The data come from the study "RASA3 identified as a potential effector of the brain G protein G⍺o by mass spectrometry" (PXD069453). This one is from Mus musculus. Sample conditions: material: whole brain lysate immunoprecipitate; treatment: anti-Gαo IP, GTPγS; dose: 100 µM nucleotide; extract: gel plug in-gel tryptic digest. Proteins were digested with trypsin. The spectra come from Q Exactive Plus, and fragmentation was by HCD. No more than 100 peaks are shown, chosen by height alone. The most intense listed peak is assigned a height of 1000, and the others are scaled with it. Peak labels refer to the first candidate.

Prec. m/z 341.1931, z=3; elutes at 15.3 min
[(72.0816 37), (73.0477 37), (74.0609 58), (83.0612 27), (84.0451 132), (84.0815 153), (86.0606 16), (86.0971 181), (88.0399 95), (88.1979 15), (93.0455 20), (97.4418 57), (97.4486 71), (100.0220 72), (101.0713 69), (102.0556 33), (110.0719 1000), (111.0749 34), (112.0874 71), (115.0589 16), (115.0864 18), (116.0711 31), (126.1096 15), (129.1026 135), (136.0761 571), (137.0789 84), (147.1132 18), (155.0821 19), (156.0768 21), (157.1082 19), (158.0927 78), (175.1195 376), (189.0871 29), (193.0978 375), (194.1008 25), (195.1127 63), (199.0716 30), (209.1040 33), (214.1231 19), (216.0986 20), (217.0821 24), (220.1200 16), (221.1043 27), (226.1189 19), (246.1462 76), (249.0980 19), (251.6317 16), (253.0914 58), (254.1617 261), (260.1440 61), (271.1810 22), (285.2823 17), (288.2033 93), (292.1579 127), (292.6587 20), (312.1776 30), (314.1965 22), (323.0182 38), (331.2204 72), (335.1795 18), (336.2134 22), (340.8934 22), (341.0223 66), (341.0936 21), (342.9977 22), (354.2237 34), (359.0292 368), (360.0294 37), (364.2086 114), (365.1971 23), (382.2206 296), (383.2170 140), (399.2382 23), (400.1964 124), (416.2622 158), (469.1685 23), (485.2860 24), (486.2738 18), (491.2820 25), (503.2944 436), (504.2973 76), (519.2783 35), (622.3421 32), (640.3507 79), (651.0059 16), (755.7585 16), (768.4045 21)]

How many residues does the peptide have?
8 residues.

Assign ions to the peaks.
- 84.0451: imm. Q-NH3
- 86.0971: imm. L/I
- 101.0713: imm. Q
- 110.0719: imm. H
- 111.0749: imm. H isotope
- 112.0874: imm. R-NH3
- 157.1082: y1-H2O
- 158.0927: y1-NH3
- 175.1195: y1
- 214.1231: y5³⁺
- 216.0986: int SQ
- 226.1189: int PQ
- 251.6317: b4-NH3²⁺
- 254.1617: b2
- 260.1440: b4²⁺
- 288.2033: y2
- 354.2237: a3
- 364.2086: b3-H2O
- 365.1971: b3-NH3
- 382.2206: b3
- 399.2382: y3-NH3
- 416.2622: y3
- 485.2860: y4-H2O
- 491.2820: a4
- 503.2944: y4
- 504.2973: y4 isotope
- 519.2783: b4
- 622.3421: y5-H2O
- 640.3507: y5

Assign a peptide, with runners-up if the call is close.
RPQHSQLR (prob. 0.99)